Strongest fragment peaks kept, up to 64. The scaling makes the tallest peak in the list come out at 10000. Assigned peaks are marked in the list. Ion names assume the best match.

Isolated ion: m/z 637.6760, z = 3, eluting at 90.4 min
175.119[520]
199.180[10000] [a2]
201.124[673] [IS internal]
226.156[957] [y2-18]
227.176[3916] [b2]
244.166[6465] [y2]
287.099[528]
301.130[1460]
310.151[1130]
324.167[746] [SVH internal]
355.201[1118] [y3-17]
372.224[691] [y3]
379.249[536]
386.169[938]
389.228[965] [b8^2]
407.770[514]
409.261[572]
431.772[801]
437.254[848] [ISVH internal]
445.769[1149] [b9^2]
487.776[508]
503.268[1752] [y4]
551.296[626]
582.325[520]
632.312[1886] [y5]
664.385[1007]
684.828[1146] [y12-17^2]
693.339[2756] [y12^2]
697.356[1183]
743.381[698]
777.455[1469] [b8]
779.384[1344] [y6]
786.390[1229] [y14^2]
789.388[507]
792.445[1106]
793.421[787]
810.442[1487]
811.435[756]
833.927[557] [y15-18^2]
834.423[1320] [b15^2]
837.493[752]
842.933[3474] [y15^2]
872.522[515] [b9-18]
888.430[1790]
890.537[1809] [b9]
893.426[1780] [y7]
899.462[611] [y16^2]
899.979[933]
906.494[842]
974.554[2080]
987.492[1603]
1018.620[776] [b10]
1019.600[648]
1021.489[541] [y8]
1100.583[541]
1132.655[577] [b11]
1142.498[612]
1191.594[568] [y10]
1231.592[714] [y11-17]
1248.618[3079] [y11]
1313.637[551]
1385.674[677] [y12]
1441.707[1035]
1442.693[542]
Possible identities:
#1 LLISVHGGLQNFEMQPK (0.99)
Mods: none
Monoisotopic mass: 1910.0084 Da
Error: -1.2 ppm
Explained intensity: 67%
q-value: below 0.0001
Organism: Homo sapiens
Observed mass: 1910.006 Da
Residues whose order the peaks leave open: S4-V5, P16-K17
Likely also present: DLKPENILVDNDFHIK, charge 3, m/z 637.34; its peaks: b6 697.356, b7 810.442, y7 888.430, y8 987.492, y9 1100.583

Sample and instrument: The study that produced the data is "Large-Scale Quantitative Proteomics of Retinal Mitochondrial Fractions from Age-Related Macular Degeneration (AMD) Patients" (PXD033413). Derived from Homo sapiens. Sample conditions: material: retinal pigment epithelium, organelle-enriched fraction; clinical group: no AMD (Minnesota Grading System stage 1). Enzyme used for proteolysis: trypsin. The instrument in this experiment was Orbitrap Fusion Lumos.